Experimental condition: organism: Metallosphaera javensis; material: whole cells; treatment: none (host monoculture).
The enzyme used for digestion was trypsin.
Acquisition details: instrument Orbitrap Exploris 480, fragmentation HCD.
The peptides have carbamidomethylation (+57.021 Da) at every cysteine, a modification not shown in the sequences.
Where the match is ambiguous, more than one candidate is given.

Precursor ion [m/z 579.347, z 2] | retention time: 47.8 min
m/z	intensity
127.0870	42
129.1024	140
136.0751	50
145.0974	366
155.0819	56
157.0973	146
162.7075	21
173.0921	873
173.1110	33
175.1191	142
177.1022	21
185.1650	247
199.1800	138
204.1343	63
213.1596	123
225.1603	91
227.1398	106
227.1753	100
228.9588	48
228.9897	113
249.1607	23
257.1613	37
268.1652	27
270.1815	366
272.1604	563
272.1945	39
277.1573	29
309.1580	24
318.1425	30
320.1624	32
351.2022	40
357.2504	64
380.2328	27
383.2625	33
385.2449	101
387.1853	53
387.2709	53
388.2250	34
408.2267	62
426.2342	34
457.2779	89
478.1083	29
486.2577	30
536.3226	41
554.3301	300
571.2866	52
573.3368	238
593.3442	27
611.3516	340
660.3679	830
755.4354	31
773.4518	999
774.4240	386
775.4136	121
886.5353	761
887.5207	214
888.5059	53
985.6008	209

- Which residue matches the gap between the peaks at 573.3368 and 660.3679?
  The separation is 87.0311, consistent with serine (S) at residue mass 87.0320.

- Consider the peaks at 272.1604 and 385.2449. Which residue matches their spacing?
  The gap equals 113.0845 and corresponds to leucine or isoleucine (L/I), which has a residue mass of 113.0841.

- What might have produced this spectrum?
  TAVILSGELVR
Confidence: 99%

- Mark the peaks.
  a2+ at 145.0974, b2-H2O+ at 155.0819, b2+ at 173.0921, y1+ at 175.1191, internal-VI-CO at 185.1650, internal-IL-CO at 199.1800, internal-VI at 213.1596, internal-IL at 227.1753, y2-NH3+ at 257.1613, b3+ at 272.1604, a4+ at 357.2504, b4+ at 385.2449, internal-LSGE at 387.1853, y3+ at 387.2709, y5+ at 573.3368, y6+ at 660.3679, y7-H2O+ at 755.4354, y7+ at 773.4518, y8+ at 886.5353, y9+ at 985.6008